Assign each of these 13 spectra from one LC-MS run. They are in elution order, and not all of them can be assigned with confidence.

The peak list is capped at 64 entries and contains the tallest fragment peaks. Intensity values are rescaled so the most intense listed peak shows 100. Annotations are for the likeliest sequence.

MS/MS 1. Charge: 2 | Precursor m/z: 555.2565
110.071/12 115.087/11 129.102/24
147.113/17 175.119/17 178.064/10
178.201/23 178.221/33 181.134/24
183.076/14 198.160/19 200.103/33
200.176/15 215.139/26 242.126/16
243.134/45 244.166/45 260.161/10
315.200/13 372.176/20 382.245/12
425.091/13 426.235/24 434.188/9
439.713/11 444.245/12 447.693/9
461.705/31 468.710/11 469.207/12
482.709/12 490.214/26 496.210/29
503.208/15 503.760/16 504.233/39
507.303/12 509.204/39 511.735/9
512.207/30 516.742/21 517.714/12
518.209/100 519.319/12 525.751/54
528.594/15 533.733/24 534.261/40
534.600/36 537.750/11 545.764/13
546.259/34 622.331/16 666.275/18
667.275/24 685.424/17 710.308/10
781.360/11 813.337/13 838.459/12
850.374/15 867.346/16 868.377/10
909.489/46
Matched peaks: 147.11 [y1] | 244.17 [y2] | 315.20 [y3] | 444.25 [y4] | 685.42 [y6] | 434.19 [y7++] | 243.13 [b2] | 425.09 [b3] | 666.28 [b5] | 129.10 [y1-H2O] | 426.24 [y4-H2O] | 215.14 [a2] | 546.26 [prec-H2O++]
Top candidate: IEELKEAPK with an iron(III) ion in place of three protons (+52.911 Da) (unlocalised) (confidence 90%)

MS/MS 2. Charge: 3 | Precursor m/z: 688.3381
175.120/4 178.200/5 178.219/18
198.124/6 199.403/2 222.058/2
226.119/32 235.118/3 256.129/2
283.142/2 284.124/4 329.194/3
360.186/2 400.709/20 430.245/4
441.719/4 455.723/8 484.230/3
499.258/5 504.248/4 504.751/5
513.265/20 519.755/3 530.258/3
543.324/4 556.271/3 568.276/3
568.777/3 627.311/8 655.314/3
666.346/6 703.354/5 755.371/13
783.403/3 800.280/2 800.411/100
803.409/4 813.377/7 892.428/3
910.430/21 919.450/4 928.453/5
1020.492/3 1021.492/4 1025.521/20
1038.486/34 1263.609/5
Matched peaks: no ion series assigned
Top candidate: not identified

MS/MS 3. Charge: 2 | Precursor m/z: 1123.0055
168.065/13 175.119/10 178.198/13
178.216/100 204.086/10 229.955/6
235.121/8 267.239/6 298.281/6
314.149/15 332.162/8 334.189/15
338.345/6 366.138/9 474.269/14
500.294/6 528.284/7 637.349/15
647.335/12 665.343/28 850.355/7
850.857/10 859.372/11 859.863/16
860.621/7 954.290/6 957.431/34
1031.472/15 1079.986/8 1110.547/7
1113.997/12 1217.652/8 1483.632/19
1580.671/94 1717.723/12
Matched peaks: 175.12 [y1] | 474.27 [y4] | 1483.63 [y13] | 1580.67 [y14] | 1717.72 [y15] | 859.37 [y15++] | 957.43 [y17++] | 332.16 [b3] | 528.28 [b5] | 665.34 [b6] | 850.86 [y15-NH3++] | 314.15 [b3-H2O] | 647.34 [b6-H2O] | 637.35 [a6] | 1114.00 [prec-H2O++] | 235.12 [internal-HP] | 334.19 [internal-PVH]
Top candidate: SPFPVHPGTAEC(cam)C(cam)TTEGLER (confidence 90%)

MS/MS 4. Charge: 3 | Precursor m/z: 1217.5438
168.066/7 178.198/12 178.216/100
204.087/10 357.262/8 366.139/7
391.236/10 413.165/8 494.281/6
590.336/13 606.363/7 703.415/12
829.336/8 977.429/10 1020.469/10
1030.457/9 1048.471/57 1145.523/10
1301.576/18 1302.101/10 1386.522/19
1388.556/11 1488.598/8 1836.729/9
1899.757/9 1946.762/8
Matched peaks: 829.34 [y7] | 1386.52 [y12] | 1899.76 [y17] | 1301.58 [y24++] | 977.43 [b10] | 1048.47 [b11] | 1145.52 [b12] | 1030.46 [b11-H2O] | 1020.47 [a11] | 391.24 [internal-PPPV] | 413.17 [internal-PDAE] | 606.36 [internal-PPVAQL]
Top candidate: KC(cam)SGTEGSVAAPPPVAQLPDAETPSEEDC(cam)M(ox)FGNGK as its M+1 isotope (confidence 60%)

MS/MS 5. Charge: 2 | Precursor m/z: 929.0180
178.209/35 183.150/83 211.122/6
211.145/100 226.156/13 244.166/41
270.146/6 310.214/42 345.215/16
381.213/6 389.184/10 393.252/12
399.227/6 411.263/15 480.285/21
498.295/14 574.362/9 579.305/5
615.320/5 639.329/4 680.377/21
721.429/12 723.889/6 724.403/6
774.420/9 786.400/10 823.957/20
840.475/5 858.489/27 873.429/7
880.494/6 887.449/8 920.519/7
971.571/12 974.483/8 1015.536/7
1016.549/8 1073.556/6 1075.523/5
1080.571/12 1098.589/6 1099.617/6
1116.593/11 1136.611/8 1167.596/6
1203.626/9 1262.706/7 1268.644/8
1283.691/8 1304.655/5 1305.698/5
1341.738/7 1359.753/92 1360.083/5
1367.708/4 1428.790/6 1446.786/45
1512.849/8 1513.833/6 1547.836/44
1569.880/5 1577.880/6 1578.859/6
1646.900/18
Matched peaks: 244.17 [y2] | 345.22 [y3] | 574.36 [y5] | 721.43 [y6] | 858.49 [y7] | 971.57 [y8] | 1099.62 [y9] | 1262.71 [y10] | 1359.75 [y11] | 680.38 [y11++] | 1446.79 [y12] | 723.89 [y12++] | 1547.84 [y13] | 774.42 [y13++] | 1646.90 [y14] | 823.96 [y14++] | 880.49 [y15++] | 211.15 [b2] | 310.21 [b3] | 411.26 [b4] | 498.30 [b5] | 1136.61 [b10] | 1283.69 [b11] | 1512.85 [b13] | 226.16 [y2-H2O] | 840.48 [y7-H2O] | 1341.74 [y11-H2O] | 1428.79 [y12-H2O] | 393.25 [b4-H2O] | 480.29 [b5-H2O] | 1367.71 [b12-NH3] | 183.15 [a2] | 920.52 [prec-NH3++] | 389.18 [internal-PYQ] | 639.33 [internal-PYQIH] | 786.40 [internal-PYQIHF]
Top candidate: PIVTSPYQIHFTKTPK (confidence 99%)

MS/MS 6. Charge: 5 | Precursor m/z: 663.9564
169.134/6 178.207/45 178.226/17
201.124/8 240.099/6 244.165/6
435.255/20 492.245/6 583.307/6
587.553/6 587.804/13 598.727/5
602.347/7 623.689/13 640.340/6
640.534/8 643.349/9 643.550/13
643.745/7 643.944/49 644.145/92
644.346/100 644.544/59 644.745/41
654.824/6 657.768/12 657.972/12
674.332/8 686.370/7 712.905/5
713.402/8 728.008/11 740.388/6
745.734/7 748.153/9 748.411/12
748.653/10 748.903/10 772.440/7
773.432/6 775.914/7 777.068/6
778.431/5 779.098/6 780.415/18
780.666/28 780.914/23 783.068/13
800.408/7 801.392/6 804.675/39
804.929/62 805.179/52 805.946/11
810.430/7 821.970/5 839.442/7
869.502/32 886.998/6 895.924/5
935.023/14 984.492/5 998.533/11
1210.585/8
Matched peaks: 602.35 [y4] | 772.44 [y6] | 869.50 [y7] | 435.26 [y7++] | 998.53 [y8] | 821.97 [y14++] | 935.02 [y16++] | 623.69 [y16+++] | 778.43 [y20+++] | 598.73 [y26^5] | 643.94 [y28^5] | 169.13 [a2] | 644.15 [y28^5 isotope] | 644.35 [y28^5 2nd isotope] | 644.54 [y28^5 3rd isotope]
Top candidate: VPEARPNSMVVEHPEFLKAGKEPGLQIWR as its M+1 isotope (confidence 85%)

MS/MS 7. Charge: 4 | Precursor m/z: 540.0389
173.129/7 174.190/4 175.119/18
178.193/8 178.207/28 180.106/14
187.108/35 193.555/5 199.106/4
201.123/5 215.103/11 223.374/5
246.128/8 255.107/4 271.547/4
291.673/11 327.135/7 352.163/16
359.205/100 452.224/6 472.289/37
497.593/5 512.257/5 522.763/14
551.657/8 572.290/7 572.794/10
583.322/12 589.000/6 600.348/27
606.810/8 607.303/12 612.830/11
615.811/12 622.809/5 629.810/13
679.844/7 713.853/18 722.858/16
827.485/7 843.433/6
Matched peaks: 175.12 [y1] | 359.21 [y3] | 180.11 [y3++] | 472.29 [y4] | 600.35 [y5] | 215.10 [b2] | 572.29 [b10++] | 629.81 [b11++] | 722.86 [b13++] | 843.43 [b15++] | 583.32 [y5-NH3] | 291.67 [y5-H2O++] | 612.83 [y11-NH3++] | 713.85 [b13-H2O++] | 187.11 [a2] | 173.13 [internal-SI-CO] | 201.12 [internal-SI] | 572.79 [b10++ isotope]
Top candidate: DVPD(-h2o)HKELNLDVSIQLPSR (confidence 10%); or DVPD(-h2o)HKELNLDVSLQLPSR (confidence 10%); or DVPDHKELNLD(-h2o)VSIQLPSR (confidence 5%)

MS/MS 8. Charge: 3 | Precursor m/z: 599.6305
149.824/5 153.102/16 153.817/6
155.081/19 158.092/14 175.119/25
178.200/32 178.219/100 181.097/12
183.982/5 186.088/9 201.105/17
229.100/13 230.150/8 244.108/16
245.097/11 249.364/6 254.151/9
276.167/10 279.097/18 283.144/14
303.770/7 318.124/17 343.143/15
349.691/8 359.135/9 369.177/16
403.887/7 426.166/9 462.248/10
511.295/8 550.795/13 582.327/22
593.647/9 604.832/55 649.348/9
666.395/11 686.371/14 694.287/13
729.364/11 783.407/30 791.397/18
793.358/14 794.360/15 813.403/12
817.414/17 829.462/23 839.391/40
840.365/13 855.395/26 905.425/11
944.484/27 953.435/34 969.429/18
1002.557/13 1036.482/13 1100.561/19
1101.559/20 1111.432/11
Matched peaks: 175.12 [y1] | 276.17 [y2] | 462.25 [y3] | 349.69 [y5++] | 813.40 [y6] | 604.83 [y10++] | 686.37 [y11++] | 817.41 [y13++] | 279.10 [b2] | 426.17 [b3] | 158.09 [y1-NH3]
Top candidate: YDFYPGKIDVHWTR (confidence 99%)

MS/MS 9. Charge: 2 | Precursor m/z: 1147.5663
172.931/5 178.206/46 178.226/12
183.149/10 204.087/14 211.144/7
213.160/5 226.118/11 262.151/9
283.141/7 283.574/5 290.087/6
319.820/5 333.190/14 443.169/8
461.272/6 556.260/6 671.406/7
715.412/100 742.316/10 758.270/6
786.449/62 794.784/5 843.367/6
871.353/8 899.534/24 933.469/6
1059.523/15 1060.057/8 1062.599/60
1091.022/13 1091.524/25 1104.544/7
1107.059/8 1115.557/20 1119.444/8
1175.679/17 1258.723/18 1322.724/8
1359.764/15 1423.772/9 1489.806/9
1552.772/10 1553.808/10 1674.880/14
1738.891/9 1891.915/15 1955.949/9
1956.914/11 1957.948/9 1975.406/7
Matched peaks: 262.15 [y2] | 333.19 [y3] | 715.41 [y7] | 786.45 [y8] | 899.53 [y9] | 1062.60 [y10] | 1175.68 [y11] | 1322.72 [y12] | 1423.77 [y13] | 1738.89 [y16] | 1955.95 [y18] | 1091.02 [y20++] | 211.14 [b2] | 556.26 [b5] | 742.32 [b7] | 871.35 [b8] | 1119.44 [b10] | 1258.72 [y12-CH4SO] | 1359.76 [y13-CH4SO] | 1674.88 [y16-CH4SO] | 183.15 [a2] | 843.37 [a8] | 226.12 [internal-PQ] | 283.14 [internal-PQG] | 443.17 [internal-PQGC(cam)] | 1091.52 [y20++ isotope]
Top candidate: LPQGC(cam)GEQ(deam)TM(ox)IYLAPTLAASR (confidence 98%)

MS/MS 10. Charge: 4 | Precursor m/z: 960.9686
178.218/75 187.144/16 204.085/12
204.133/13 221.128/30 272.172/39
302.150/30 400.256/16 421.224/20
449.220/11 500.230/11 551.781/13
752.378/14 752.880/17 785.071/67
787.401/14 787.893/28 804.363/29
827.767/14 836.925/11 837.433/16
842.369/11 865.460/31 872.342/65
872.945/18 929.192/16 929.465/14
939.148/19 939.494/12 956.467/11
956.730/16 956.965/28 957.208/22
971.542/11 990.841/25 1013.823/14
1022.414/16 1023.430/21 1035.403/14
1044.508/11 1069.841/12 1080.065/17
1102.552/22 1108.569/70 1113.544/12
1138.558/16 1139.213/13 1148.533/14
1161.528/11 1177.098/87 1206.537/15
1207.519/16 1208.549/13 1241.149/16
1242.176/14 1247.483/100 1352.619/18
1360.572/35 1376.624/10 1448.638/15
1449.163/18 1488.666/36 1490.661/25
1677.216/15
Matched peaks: 204.13 [y2] | 400.26 [y4] | 1080.07 [y18++] | 1108.57 [y19++] | 1177.10 [y20++] | 785.07 [y20+++] | 1241.15 [y21++] | 827.77 [y21+++] | 865.46 [y22+++] | 500.23 [b4] | 872.34 [b7] | 1035.40 [b8] | 1247.48 [b10] | 1360.57 [b11] | 1488.67 [b12] | 804.36 [b13-H2O++] | 956.47 [prec-H2O++++]
Top candidate: C(pyrocam)SLRPC(cam)DYPDIKHGGLYYESMRRPYFPVPVGK (confidence 35%)

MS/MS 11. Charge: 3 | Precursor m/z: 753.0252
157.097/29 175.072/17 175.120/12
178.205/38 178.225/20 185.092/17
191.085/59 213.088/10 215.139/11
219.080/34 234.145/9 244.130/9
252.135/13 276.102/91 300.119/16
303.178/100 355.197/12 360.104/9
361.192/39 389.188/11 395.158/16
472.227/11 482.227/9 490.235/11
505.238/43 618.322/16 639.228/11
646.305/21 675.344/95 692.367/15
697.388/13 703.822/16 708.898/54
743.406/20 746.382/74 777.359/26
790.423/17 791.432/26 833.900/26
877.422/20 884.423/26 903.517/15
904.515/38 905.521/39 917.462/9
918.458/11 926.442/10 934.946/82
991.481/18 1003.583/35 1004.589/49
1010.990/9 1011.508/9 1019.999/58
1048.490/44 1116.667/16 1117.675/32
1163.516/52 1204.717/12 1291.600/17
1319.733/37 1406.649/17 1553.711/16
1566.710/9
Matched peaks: 175.12 [y1] | 303.18 [y2] | 505.24 [y4] | 618.32 [y5] | 675.34 [y6] | 746.38 [y7] | 877.42 [y8] | 1048.49 [y10] | 1163.52 [y11] | 1291.60 [y12] | 646.31 [y12++] | 1406.65 [y13] | 703.82 [y13++] | 1553.71 [y14] | 777.36 [y14++] | 833.90 [y15++] | 884.42 [y16++] | 934.95 [y17++] | 1020.00 [y19++] | 219.08 [b2] | 276.10 [b3] | 389.19 [b4] | 490.24 [b5] | 926.44 [y17-NH3++] | 1010.99 [y19-H2O++] | 472.23 [b5-H2O] | 191.09 [a2] | 361.19 [a4] | 215.14 [internal-IT] | 244.13 [internal-DK]
Top candidate: SMGITTLFDKN(deam)GNMAGISDQR (confidence 99%)

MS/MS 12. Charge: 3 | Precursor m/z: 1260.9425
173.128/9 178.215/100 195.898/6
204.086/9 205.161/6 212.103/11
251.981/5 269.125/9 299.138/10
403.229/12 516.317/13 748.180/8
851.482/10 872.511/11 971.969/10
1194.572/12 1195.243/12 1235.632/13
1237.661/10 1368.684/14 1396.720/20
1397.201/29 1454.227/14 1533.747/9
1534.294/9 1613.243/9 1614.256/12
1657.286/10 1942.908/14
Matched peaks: 403.23 [y4] | 516.32 [y5] | 872.51 [y8] | 1237.66 [y11] | 1942.91 [y17] | 971.97 [y17++] | 1368.68 [y24++] | 1397.20 [y25++] | 1454.23 [y26++] | 1613.24 [y29++] | 173.13 [a2] | 212.10 [internal-GPG] | 269.13 [internal-GPN]
Top candidate: SLGPNSC(cam)SANGPGLYLIHGPN(deam)LYC(cam)YSDVEKLNAAK (confidence 80%)

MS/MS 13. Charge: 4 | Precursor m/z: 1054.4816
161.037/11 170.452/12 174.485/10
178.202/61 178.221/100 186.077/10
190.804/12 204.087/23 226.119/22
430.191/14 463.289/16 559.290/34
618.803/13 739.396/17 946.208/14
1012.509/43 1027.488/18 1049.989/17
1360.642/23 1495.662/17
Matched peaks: 463.29 [y4] | 739.40 [y6] | 1012.51 [y8] | 1360.64 [y11] | 430.19 [b4] | 226.12 [b2-H2O] | 1049.99 [b18-H2O++]
Top candidate: DKADC(cam)VQTLLLDQQHM(ox)FGSSVTDC(cam)SSNFC(cam)LFESKTK as its M+2 isotope (confidence 55%)

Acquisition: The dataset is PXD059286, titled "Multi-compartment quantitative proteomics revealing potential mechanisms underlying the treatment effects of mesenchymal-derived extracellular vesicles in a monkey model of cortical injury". Taxon: Macaca mulatta. High Select depletion of abundant plasma proteins, detergent-cocktail extraction, precipitation and on-pellet trypsin digestion (SEPOD); nano-LC on 65 cm CSH C18 column, 180 min gradient, Orbitrap Fusion Lumos DDA, 240k MS1, HCD MS2 in Orbitrap. Sample conditions: material: depleted plasma; health: cortical injury of primary motor cortex; time: 14 days after injury (before second infusion). Digestion enzyme: trypsin. For these measurements the instrument was Orbitrap Fusion Lumos and fragmentation was done by HCD.